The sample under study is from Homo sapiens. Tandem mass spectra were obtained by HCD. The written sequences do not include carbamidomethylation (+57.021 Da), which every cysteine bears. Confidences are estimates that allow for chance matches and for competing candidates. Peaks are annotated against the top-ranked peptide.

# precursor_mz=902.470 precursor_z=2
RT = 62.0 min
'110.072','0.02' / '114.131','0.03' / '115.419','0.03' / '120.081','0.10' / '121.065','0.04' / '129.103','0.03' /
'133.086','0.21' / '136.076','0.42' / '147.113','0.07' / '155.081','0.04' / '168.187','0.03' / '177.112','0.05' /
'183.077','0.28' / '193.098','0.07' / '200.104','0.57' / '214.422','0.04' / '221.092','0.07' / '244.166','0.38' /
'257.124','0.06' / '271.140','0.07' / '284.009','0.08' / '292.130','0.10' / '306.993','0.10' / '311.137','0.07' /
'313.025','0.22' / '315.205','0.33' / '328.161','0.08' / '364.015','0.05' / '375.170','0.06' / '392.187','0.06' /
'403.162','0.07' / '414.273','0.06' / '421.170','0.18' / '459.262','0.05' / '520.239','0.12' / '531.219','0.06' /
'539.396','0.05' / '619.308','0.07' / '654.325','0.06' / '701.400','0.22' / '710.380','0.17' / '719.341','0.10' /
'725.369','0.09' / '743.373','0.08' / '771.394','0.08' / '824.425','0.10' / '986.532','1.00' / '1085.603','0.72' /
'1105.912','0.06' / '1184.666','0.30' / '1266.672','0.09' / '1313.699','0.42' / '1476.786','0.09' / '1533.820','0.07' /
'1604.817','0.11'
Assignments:
y1-H2O	129.10
imm. Y	136.08
y1	147.11
b2-NH3	183.08
internal GY-CO	193.10
b2	200.10
internal GY	221.09
y2	244.17
internal QAG	257.12
b3	271.14
internal AGY	292.13
b4-NH3	311.14
y3	315.21
b4	328.16
internal DWT	403.16
y4	414.27
internal AGYE	421.17
y6	701.40
b7	719.34
y9	986.53
y10	1085.60
y11	1184.67
y12	1313.70
y13	1476.79
y14	1533.82
y15	1604.82
Candidate peptides:
#1 AQAGYEVVGLDWTVAPK: 99%
Modified residues: none | Formula: C83H126N20O25 | Share of listed intensity explained: 72% | Protein: Uroporphyrinogen decarboxylase (UROD, P06132) | Measured neutral mass: 1802.925 Da | Order taken from the database: A1-Q2, G9-D11, W12-T13